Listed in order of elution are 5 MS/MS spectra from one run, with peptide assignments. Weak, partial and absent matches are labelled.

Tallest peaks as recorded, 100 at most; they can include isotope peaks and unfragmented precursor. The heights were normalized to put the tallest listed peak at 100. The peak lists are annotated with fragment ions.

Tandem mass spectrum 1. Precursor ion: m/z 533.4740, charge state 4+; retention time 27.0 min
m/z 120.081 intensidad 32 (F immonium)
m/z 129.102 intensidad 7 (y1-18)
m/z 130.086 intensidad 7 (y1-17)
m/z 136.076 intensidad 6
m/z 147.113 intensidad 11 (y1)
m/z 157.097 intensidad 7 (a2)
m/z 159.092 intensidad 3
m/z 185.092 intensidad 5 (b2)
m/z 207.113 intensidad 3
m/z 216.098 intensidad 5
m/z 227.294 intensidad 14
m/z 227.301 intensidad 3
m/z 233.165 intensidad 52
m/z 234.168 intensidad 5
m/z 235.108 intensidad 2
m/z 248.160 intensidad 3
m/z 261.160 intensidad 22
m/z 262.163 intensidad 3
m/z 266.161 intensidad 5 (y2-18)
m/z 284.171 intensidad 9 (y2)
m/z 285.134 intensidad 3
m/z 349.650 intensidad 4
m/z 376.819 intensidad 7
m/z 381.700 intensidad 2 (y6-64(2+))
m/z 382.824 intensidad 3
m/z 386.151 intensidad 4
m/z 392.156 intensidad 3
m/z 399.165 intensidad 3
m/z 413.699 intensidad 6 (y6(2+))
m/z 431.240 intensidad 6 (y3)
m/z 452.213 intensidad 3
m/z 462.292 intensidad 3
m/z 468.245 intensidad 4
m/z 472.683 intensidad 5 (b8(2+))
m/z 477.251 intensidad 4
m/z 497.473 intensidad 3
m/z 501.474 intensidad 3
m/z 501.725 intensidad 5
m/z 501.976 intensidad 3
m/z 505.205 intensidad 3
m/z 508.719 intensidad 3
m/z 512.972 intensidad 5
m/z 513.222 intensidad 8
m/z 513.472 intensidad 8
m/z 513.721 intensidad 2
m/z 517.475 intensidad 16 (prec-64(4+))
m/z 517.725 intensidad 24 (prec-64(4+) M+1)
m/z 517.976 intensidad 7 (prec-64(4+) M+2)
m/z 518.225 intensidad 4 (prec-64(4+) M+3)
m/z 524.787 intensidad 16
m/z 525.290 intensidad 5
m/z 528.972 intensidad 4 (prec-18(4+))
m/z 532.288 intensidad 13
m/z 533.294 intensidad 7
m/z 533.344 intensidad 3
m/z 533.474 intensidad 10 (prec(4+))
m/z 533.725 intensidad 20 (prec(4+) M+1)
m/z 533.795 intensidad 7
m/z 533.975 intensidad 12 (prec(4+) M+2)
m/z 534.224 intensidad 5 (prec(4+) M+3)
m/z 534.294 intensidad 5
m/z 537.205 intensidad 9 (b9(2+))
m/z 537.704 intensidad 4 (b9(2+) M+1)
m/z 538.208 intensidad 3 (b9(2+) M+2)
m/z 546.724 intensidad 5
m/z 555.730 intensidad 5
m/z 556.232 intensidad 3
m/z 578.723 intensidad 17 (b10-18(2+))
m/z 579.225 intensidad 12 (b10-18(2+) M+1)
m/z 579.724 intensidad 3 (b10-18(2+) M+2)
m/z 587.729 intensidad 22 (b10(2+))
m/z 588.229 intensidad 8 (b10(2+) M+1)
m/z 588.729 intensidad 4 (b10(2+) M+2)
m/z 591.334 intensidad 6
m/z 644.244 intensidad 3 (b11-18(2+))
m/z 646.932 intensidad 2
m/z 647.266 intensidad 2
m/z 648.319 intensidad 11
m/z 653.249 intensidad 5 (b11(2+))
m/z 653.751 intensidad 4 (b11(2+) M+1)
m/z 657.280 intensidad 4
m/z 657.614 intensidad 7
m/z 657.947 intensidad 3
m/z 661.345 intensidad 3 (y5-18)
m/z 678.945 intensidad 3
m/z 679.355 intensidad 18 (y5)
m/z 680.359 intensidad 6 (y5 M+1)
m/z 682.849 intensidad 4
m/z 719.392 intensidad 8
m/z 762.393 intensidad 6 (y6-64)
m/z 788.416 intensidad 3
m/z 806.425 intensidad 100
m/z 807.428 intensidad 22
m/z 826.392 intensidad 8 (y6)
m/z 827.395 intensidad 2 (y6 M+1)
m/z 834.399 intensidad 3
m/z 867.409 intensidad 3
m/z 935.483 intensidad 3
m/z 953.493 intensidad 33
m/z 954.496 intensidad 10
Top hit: PSQMEHAM(diox)ETMM(ox)FTFHK
Confidence: 0.45
Other possibilities: PSQM(diox)EHAMETMM(ox)FTFHK, probability 0.40; other, probability 0.15

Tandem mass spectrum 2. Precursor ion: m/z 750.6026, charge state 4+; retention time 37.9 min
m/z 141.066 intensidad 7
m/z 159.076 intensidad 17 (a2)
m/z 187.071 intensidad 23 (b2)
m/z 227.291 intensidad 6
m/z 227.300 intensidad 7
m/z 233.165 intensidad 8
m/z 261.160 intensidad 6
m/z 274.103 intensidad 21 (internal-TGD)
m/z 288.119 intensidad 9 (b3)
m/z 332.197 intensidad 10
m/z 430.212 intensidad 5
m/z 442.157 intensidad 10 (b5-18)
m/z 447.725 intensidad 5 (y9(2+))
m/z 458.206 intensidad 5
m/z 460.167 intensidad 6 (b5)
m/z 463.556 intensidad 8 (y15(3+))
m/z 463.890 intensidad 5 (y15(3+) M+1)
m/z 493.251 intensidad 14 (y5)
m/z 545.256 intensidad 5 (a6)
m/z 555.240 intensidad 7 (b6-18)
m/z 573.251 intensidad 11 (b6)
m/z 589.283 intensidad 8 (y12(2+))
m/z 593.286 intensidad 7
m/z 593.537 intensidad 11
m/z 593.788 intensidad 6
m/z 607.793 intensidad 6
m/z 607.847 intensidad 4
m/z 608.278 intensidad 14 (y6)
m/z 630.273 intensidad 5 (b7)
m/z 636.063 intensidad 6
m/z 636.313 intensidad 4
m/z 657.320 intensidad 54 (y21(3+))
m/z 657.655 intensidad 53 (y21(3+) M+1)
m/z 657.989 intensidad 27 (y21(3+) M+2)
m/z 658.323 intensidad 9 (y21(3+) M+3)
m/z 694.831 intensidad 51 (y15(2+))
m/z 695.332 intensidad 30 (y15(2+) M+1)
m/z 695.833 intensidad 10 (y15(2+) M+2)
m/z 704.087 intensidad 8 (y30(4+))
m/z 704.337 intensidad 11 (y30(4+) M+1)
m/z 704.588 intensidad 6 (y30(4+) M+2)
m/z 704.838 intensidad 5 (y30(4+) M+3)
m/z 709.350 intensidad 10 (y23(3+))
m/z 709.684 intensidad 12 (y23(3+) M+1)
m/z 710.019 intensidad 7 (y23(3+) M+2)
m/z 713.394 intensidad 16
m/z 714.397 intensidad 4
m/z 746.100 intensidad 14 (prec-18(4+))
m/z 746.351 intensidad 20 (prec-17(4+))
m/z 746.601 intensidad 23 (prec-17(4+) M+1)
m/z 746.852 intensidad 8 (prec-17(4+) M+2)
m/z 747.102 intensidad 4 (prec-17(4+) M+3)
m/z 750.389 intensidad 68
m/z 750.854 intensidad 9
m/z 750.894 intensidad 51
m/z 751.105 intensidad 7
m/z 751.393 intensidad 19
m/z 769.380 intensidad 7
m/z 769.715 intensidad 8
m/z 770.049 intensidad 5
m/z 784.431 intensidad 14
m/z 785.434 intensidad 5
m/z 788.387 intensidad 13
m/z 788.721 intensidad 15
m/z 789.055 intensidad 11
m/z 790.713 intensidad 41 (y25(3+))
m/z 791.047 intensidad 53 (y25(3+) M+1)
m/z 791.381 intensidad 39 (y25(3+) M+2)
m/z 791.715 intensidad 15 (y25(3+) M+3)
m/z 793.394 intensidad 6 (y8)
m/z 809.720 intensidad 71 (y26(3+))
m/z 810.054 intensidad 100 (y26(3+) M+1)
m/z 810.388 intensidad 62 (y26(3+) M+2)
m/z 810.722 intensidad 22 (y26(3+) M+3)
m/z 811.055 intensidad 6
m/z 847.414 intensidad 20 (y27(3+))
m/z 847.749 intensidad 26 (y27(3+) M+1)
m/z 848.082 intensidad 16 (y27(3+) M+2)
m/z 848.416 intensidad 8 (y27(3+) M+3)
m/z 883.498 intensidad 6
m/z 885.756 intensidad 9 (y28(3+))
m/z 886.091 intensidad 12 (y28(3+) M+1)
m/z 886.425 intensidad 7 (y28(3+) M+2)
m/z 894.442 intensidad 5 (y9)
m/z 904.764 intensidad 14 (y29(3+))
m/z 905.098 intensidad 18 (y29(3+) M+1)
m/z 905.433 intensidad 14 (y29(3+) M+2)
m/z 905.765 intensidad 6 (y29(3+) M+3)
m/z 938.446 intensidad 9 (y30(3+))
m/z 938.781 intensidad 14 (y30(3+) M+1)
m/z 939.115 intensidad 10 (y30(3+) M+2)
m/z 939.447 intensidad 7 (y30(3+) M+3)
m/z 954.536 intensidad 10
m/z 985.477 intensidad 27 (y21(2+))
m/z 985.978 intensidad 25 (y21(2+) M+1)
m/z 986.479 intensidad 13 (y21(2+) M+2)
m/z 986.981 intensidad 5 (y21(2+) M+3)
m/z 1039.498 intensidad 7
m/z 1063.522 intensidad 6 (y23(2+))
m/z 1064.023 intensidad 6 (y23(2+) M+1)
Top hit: GETGDLGPM(ox)GVPGRDGVPGGPGETGKN(deam)GGFGR
Confidence: 0.80
Other possibilities: GETGDLGP(ox)MGVPGRDGVPGGPGETGKN(deam)GGFGR, probability 0.20

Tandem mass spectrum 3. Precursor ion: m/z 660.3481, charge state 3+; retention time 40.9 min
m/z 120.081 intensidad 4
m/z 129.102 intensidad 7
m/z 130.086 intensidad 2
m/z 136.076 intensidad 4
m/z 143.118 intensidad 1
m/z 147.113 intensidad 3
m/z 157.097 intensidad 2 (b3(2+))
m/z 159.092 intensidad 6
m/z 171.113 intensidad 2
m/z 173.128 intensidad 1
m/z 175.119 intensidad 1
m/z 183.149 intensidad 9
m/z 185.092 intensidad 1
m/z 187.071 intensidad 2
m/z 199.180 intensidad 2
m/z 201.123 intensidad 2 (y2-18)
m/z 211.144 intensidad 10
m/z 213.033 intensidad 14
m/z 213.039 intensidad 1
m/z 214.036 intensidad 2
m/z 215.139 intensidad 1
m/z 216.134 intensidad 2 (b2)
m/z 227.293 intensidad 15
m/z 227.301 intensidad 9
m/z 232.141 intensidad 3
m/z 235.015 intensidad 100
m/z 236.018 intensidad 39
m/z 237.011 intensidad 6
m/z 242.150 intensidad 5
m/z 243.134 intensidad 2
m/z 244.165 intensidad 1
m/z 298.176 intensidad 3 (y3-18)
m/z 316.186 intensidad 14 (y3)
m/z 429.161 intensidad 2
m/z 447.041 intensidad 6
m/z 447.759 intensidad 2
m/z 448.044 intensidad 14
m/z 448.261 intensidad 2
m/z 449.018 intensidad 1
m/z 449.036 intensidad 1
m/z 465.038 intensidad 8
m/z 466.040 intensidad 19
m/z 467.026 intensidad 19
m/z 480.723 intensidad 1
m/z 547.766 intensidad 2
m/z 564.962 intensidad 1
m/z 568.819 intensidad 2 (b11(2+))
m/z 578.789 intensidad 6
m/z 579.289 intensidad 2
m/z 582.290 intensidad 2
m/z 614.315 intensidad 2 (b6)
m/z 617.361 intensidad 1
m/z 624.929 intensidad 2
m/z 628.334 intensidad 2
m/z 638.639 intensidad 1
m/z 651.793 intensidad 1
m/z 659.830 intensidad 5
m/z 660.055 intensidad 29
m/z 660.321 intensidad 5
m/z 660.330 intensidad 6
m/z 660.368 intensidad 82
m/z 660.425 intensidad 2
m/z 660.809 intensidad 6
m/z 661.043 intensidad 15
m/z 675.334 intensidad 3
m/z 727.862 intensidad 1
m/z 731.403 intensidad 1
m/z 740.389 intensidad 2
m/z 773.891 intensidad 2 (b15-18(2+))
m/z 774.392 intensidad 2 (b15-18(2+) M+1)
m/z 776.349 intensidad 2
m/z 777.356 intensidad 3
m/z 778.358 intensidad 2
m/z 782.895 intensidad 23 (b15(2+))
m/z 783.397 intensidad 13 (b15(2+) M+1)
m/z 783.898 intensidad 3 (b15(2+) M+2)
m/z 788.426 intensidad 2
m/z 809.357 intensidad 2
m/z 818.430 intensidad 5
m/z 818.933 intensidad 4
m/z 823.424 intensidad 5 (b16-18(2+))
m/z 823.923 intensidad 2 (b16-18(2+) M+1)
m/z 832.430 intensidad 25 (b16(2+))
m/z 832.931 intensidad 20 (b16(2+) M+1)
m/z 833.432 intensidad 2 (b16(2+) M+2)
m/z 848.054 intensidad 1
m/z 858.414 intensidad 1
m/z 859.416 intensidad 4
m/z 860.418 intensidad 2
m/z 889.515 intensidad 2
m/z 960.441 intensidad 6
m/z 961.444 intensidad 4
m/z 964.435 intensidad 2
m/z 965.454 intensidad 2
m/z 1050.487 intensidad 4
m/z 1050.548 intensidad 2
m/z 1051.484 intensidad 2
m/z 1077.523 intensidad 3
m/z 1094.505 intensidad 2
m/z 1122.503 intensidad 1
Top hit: KSPSDVKPLPSPDTDVPLS
Confidence: 0.85
Other possibilities: other, probability 0.15

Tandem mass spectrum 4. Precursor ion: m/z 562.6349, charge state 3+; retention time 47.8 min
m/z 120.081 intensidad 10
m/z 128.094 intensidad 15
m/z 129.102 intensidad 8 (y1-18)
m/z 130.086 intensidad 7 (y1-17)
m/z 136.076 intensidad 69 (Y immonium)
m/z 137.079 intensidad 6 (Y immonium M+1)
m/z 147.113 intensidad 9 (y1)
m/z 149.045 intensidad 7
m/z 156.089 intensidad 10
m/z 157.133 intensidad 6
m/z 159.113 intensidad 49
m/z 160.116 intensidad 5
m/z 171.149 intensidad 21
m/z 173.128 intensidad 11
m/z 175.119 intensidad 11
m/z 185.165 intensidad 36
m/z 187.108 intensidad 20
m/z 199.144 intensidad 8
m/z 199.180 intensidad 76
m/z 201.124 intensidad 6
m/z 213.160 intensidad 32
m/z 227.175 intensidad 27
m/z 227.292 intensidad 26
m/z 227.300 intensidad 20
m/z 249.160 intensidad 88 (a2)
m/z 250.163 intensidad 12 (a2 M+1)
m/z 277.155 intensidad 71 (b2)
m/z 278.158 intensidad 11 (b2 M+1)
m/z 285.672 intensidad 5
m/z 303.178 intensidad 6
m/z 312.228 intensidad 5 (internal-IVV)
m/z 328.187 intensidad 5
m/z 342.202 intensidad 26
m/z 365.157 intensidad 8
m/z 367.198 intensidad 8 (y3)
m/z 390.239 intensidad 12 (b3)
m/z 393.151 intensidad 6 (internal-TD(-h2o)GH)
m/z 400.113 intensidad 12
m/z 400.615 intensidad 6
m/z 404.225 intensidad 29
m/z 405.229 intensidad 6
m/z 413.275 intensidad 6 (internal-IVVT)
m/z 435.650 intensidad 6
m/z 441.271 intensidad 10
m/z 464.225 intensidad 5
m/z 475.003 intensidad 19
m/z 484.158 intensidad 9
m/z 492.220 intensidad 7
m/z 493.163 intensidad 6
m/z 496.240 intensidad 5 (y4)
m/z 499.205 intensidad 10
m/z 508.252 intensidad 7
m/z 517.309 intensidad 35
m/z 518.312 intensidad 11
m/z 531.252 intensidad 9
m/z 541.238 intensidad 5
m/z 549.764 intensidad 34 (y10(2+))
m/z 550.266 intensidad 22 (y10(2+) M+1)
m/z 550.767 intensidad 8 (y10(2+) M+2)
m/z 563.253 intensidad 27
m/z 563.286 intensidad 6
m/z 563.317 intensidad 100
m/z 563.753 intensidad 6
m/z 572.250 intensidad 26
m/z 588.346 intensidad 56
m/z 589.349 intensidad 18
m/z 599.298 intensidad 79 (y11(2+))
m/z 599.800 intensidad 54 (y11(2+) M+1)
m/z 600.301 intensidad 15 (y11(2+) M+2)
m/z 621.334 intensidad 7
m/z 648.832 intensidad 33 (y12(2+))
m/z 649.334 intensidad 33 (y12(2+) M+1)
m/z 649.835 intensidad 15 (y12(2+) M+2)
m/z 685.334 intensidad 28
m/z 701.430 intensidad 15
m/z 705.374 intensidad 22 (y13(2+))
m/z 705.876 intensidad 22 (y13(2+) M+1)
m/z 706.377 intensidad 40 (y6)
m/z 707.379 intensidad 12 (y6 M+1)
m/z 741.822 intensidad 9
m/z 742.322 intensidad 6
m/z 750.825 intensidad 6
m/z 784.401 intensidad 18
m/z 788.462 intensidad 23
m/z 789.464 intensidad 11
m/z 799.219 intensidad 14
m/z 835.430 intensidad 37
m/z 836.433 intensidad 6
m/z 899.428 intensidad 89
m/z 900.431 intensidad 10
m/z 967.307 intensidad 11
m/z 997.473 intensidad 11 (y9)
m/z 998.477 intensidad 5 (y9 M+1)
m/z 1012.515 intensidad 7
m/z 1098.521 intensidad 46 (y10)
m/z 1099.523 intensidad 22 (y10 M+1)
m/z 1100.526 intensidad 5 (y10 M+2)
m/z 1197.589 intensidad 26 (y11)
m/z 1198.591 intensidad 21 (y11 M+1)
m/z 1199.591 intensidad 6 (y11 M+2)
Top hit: YLIVVTD(-h2o)GHPLEGYK
Confidence: 0.65
Other possibilities: YLIVVT(-h2o)DGHPLEGYK, probability 0.20; other, probability 0.15

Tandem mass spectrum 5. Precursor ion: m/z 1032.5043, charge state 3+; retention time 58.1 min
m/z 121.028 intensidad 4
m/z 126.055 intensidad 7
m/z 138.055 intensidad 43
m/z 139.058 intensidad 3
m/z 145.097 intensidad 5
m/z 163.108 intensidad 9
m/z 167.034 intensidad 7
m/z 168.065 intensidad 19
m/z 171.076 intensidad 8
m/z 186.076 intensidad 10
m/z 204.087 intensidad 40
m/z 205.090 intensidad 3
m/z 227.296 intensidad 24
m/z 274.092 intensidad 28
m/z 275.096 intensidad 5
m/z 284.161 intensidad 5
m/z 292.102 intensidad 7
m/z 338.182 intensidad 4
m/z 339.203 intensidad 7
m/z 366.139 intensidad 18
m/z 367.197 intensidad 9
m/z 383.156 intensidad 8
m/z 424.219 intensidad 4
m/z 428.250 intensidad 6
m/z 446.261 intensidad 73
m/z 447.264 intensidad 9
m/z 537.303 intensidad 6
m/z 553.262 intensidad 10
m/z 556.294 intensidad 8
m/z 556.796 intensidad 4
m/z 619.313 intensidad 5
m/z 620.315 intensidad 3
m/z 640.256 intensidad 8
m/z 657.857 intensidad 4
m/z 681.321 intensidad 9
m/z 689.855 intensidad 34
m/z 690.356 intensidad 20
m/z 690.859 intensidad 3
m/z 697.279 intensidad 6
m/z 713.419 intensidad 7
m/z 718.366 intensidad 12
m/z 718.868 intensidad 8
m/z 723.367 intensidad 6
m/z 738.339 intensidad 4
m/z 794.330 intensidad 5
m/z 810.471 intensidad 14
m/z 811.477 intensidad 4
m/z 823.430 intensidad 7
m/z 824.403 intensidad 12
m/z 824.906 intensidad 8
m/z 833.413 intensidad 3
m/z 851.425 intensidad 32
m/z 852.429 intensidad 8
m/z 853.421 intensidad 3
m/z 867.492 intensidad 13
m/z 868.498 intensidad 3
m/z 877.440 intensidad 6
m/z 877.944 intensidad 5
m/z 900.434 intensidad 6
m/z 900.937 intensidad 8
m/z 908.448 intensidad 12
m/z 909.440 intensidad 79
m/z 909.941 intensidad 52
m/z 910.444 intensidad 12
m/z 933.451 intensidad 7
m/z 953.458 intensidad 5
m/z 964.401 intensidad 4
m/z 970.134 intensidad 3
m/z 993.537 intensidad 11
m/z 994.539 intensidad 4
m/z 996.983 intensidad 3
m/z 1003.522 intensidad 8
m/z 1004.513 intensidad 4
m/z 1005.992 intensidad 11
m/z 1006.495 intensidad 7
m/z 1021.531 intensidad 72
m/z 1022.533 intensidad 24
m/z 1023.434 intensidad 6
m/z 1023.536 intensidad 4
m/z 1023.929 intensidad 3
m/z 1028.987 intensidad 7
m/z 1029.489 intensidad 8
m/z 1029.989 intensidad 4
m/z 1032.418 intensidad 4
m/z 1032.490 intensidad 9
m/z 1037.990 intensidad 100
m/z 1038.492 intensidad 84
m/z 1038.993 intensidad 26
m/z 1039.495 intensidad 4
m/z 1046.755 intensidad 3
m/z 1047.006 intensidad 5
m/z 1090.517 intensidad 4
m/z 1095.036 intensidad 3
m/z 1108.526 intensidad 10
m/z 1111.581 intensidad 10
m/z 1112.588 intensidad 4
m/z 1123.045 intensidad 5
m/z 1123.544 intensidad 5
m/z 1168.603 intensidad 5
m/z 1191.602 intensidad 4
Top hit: unknown

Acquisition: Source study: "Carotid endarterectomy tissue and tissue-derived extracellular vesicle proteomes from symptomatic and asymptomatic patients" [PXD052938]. Sample: Homo sapiens. The proteins had been digested by trypsin. Which instrument and fragmentation? Orbitrap Exploris 480 and HCD.